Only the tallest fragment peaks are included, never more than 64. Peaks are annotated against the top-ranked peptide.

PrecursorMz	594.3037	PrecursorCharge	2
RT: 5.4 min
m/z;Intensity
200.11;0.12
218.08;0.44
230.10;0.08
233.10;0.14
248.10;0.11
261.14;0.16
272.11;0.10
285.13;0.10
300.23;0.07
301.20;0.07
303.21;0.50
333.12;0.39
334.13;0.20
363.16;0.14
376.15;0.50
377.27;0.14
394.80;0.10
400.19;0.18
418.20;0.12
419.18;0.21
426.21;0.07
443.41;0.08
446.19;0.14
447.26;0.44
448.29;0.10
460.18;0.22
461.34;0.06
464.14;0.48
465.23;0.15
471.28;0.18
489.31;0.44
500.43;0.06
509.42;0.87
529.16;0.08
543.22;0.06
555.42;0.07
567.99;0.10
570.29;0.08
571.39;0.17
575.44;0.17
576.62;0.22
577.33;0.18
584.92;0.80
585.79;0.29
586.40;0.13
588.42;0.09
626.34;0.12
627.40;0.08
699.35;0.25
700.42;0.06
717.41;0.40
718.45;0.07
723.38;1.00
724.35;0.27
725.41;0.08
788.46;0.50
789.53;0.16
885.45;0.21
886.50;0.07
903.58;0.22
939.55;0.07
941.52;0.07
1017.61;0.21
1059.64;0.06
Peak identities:
mz,ion
285.13,b3
303.21,y2
394.80,y7++
400.19,b4
418.20,y3
471.28,b5
489.31,y4
500.43,y9-H2O++
509.42,y9++
570.29,y5-H2O
571.39,y5-NH3
584.92,precursor-H2O++
588.42,y5
699.35,b7
717.41,y6
718.45,y6 iso1
788.46,y7
789.53,y7 iso1
885.45,b9
903.58,y8
1017.61,y9
Proposed peptide: GINDAEVADRK
Certainty: firm, 99%
Intensity explained: 42% | Cleavages seen: 8 of 10 | Organism: Trypanosoma brucei | Neutral mass: 1186.593 Da | Residues the ladder does not order: G1-I2, R10-K11

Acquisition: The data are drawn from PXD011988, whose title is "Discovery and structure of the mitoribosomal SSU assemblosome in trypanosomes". Taxon: Trypanosoma brucei brucei TREU927. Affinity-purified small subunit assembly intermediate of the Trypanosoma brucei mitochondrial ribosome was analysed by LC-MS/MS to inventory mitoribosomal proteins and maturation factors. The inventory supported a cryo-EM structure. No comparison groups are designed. Experimental condition: strain: TREU927; material: affinity-purified mitoribosomal small subunit assembly intermediate. The proteins had been digested by trypsin. The experiment used LTQ Orbitrap Elite as its mass spectrometer. Expect fragment mass errors of up to 0.5 m/z.